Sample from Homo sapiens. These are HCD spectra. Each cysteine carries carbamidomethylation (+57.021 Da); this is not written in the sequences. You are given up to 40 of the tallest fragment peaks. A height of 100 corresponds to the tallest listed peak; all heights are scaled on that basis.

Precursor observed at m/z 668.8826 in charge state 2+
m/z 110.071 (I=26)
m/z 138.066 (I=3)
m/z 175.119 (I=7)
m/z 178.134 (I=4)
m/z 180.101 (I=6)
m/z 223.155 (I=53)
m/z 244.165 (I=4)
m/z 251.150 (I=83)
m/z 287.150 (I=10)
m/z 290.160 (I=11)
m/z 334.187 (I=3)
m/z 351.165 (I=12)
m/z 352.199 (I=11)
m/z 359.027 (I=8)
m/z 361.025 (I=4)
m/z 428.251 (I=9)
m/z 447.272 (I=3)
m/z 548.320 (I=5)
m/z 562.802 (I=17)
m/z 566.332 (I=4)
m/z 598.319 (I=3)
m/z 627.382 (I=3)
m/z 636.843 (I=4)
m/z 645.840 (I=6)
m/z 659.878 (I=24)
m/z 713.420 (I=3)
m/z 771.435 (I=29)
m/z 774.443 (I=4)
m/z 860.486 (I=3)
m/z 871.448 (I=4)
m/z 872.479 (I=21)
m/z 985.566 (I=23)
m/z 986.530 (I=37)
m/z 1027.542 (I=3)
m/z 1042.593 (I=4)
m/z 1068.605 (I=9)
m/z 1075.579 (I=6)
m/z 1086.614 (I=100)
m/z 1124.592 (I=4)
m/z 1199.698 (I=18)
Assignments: y1 +R = 175.12; y7 = 771.44; y8 +T = 872.48; y9 +I = 985.57; y10 +T = 1086.61; y11 +L = 1199.70; b2 +HL = 251.15; b3 +T = 352.20; b5 +IT = 566.33; y10-H2O = 1068.61; b3-H2O = 334.19; b4-H2O = 447.27; b5-H2O = 548.32; a2 = 223.16; parent-H2O++ = 659.88; H immonium = 110.07
Call: HLTITPTVLGER
Match confidence: 0.99
Modified residues: none
Molecular formula: C59H101N17O18
Bond coverage: 6 of 11